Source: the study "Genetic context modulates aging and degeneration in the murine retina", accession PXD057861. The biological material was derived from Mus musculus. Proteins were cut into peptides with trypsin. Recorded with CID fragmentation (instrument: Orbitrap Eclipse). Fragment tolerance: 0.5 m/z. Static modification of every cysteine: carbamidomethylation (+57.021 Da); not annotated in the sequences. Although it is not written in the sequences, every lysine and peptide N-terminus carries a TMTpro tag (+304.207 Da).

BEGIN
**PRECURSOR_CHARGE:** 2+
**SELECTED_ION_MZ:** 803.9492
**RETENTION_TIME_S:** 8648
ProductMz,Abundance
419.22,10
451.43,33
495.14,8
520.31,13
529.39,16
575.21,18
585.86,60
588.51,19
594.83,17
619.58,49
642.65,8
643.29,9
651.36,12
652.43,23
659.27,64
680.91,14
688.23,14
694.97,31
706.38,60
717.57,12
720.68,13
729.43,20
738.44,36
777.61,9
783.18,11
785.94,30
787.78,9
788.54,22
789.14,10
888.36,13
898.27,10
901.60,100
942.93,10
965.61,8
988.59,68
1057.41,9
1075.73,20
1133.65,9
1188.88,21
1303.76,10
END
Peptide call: LAVEALSSLDGDL (very high)
Modifications: only the fixed ones; Mass error: +3.3 ppm; Share of listed intensity explained: 42%; Backbone bonds with an ion: 8 of 12; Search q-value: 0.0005; From protein: Creatine kinase B-type (Ckb, Q04447); Residues: 157-169; Protein's organism: Mus musculus; Peptide ends: one end was not made by the enzyme
Explained peaks:
419.22 y4
588.51 b3
619.58 y6
706.38 y7
717.57 b4
788.54 b5
901.60 b6
988.59 b7
1075.73 b8
1188.88 b9
1303.76 b10